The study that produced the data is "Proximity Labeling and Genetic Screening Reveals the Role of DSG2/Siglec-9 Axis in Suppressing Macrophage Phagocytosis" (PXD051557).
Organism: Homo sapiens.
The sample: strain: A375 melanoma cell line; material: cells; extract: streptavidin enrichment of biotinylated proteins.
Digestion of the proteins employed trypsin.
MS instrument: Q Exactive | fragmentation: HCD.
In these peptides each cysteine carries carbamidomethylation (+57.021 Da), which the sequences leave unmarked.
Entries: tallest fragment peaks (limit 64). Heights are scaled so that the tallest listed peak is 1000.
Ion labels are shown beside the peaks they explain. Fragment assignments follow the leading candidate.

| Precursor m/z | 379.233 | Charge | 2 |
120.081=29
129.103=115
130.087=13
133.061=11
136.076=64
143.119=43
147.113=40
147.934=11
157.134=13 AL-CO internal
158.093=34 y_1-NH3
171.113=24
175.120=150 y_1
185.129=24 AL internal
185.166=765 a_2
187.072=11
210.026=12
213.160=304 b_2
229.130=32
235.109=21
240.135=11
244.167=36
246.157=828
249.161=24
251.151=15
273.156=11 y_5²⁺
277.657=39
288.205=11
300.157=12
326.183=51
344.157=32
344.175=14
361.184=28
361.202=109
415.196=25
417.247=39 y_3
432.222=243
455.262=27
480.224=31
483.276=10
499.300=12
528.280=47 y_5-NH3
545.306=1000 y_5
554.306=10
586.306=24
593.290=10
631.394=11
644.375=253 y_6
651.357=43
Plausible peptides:
- IVGALER	75%
Neutral mass: 756.451 Da